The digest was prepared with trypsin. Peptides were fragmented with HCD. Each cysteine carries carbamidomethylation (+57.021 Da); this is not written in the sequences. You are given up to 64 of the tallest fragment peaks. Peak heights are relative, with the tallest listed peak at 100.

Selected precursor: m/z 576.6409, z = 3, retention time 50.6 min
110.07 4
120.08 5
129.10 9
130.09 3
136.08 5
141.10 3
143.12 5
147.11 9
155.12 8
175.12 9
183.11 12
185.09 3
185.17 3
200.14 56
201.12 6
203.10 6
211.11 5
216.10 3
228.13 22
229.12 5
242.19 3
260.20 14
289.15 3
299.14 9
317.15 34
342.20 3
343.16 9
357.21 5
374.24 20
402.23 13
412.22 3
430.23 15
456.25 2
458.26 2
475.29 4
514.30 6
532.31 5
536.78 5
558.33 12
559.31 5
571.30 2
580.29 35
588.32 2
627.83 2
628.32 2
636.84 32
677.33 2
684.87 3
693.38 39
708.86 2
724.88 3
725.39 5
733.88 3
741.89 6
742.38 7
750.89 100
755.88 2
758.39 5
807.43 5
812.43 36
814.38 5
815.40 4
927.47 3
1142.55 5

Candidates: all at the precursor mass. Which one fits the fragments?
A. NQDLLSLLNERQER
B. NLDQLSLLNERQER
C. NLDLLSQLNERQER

The answer is NLDLLSQLNERQER, option C. Count the b and y ions that match: 3 for A, 7 for B and 11 for C.

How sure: 99%
Peak assignments: 175.12 -> y1; 588.32 -> y4; 536.78 -> y8 2+; 580.29 -> y9 2+; 636.84 -> y10 2+; 693.38 -> y11 2+; 750.89 -> y12 2+; 807.43 -> y13 2+; 228.13 -> b2; 343.16 -> b3; 456.25 -> b4; 571.30 -> y4-NH3; 814.38 -> y6-NH3; 927.47 -> y7-NH3; 1142.55 -> y9-NH3; 627.83 -> y10-H2O 2+; 628.32 -> y10-NH3 2+; 684.87 -> y11-NH3 2+; 741.89 -> y12-H2O 2+; 742.38 -> y12-NH3 2+; 211.11 -> b2-NH3; 200.14 -> a2; 183.11 -> int. LS-H2O; 201.12 -> int. LS; 216.10 -> int. SQ; 342.20 -> int. LDL